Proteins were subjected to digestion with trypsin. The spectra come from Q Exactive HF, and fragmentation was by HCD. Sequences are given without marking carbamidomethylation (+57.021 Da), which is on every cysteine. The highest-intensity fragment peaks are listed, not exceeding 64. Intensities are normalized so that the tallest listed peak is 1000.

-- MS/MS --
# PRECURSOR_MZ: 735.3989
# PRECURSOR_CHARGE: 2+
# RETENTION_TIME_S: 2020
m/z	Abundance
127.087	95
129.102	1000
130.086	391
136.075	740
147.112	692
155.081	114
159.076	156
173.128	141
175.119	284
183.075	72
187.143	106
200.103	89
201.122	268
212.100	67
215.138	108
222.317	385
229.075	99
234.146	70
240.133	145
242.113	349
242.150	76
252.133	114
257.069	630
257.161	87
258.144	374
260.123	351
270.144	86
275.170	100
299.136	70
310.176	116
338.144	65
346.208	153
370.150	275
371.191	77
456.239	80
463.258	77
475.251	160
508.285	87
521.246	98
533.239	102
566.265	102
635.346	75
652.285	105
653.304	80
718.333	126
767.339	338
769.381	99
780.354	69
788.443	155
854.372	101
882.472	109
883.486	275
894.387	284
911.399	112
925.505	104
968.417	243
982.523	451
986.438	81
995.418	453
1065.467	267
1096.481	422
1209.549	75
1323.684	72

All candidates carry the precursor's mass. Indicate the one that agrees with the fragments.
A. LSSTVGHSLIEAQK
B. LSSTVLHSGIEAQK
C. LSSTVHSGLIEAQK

A
In terms of matched b and y ions, the counts are 13 for A, 9 for B and 10 for C.

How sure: 99%
Assigned peaks:
129.102: y(1)-18
147.112: y(1)
982.523: y(9)
130.086: y(1)-17
258.144: y(2)-17
201.122: b(2)
475.251: y(4)
788.443: y(7)
346.208: y(3)
173.128: a(2)
882.472: b(9)
925.505: y(8)
275.170: y(2)
769.381: b(8)
257.161: y(2)-18
270.144: b(3)-18
371.191: b(4)-18
463.258: y(8)^2+
635.346: y(12)^2+
1323.684: b(13)
Another precursor seems to contribute: TGTLTTNQMSVCR, charge 2, m/z 734.84; its peaks: b(2) 159.076, y(1) 175.119, b(3) 260.123, y(4) 521.246, y(5) 652.285, y(7) 894.387, y(9) 1096.481